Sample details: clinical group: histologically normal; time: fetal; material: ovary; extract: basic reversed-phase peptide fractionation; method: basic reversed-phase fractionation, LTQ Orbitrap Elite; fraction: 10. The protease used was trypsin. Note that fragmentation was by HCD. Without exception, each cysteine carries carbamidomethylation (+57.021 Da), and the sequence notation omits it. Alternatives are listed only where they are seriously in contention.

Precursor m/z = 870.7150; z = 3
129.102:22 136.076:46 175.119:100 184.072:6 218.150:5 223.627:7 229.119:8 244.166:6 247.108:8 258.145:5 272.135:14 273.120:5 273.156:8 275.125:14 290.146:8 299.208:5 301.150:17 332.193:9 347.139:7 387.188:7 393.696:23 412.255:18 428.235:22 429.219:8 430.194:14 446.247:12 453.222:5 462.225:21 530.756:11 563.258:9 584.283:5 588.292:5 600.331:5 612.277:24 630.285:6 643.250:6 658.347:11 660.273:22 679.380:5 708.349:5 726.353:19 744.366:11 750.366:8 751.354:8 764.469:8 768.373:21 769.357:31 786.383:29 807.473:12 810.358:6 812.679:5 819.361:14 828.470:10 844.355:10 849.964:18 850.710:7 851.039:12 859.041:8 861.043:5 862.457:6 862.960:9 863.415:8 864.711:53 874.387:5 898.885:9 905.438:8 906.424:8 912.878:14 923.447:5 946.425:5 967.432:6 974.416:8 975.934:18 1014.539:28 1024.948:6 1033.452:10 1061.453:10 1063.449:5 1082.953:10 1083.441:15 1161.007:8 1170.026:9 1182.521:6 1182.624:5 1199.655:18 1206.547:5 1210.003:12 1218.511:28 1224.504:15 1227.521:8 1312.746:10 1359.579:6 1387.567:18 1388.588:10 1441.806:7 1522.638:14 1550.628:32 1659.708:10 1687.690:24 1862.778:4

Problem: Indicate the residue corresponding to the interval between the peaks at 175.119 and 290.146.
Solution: The spacing of 115.027 matches aspartate (D), whose residue mass is 115.027.

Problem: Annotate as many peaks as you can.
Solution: {"175.119": "y1+", "864.711": "precursor-H2O+++", "136.076": "imm Y", "1550.628": "b11+", "769.357": "y6-NH3+", "786.383": "y6+", "1218.511": "b18++", "612.277": "int. PQDRD", "1687.690": "b12+", "393.696": "y6++", "428.235": "y3-H2O+", "660.273": "b5+", "768.373": "y6-H2O+", "462.225": "y7++", "1387.567": "b10+", "975.934": "y14++", "1224.504": "b9+", "1522.638": "a11+", "912.878": "b13++", "275.125": "int. HH", "272.135": "y2-H2O+", "1210.003": "b18-NH3++", "446.247": "y3+", "530.756": "y8++", "1082.953": "b16++", "844.355": "b12++", "1033.452": "y15++", "1659.708": "a12+", "1061.453": "b8+", "974.416": "b7+", "906.424": "y7-NH3+", "290.146": "y2+", "429.219": "y3-NH3+", "247.108": "a2+", "1161.007": "b17++", "905.438": "y7-H2O+", "223.627": "y3++", "1024.948": "y15-NH3++", "1359.579": "a10+", "643.250": "b5-NH3+", "810.358": "y12-NH3++", "967.432": "y14-NH3++", "453.222": "y7-H2O++", "273.120": "y2-NH3+", "923.447": "y7+", "874.387": "y13-NH3++", "1206.547": "y9-NH3+"}

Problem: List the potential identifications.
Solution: (pyro)-QYNRDWQSYYYHHPQDRDR
Certainty: very high, 99%

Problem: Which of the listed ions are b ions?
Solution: b5, b7, b8, b9, b10, b11, b12, b13, b16, b17 and b18.